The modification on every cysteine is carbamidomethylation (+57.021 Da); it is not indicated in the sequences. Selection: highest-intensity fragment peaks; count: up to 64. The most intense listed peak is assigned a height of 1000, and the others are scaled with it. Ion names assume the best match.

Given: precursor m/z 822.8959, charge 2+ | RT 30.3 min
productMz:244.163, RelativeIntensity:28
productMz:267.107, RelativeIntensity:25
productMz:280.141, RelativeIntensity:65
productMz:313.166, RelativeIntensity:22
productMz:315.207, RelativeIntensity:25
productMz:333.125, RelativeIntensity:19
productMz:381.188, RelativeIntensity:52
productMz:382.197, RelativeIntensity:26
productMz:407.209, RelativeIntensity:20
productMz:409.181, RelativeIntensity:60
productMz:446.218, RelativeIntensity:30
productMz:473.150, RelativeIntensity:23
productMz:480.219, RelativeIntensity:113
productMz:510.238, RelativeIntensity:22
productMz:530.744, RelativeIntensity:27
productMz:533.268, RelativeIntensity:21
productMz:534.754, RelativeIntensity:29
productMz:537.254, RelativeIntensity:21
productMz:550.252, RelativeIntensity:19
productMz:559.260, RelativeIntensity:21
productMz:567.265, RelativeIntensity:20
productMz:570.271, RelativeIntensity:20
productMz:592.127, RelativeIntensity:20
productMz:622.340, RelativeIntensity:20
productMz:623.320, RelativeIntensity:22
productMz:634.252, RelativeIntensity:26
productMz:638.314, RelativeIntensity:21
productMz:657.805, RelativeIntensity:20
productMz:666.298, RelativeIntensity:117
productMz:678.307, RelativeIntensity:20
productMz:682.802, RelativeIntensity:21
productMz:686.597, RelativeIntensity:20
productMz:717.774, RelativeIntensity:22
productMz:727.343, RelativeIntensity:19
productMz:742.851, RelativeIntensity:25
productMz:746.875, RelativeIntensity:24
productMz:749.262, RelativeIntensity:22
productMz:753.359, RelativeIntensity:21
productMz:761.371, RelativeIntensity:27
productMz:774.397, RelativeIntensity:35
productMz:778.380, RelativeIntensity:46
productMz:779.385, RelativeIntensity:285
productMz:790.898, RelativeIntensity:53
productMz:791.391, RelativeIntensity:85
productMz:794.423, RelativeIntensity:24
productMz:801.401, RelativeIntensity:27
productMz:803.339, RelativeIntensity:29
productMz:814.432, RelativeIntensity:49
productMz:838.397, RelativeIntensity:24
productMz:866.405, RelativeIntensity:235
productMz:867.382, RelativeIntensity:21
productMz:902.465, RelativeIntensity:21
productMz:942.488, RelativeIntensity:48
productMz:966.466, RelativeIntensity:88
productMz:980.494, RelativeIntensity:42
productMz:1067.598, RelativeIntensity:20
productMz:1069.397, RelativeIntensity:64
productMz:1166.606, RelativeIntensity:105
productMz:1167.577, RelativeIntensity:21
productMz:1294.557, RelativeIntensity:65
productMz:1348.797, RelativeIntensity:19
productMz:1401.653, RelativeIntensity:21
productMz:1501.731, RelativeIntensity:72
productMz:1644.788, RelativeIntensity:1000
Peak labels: 244.163 y2; 280.141 b3; 315.207 y3; 381.188 b7-H2O++; 409.181 b4; 480.219 b5; 666.298 b6; 742.851 y13-H2O++; 761.371 b7-H2O; 778.380 y14-H2O++; 779.385 b7; 790.898 p-CH4SO++; 866.405 y8; 1644.788 p
Putative IDs: {"AAHEAWLPGYM[Oxidation]SAPK": "85%", "AAHEAWLP[Oxidation]GYMSAPK": "10%"}
Localization is not certain.
Formula: C75H109N19O21S; Calculated monoisotopic mass: 1643.7766 Da; Share of listed intensity explained: 58%; Organism: Caulobacter vibrioides; Order not shown by the fragments: A1-H3, P8-S12, P14-K15

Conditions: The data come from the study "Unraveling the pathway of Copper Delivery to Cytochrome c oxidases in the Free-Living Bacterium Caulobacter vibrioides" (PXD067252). The sample was sourced from Caulobacter vibrioides NA1000. Recorded for this sample: strain: NA1000; material: whole cells. Proteins were proteolysed with trypsin. Acquisition instrument: timsTOF Pro.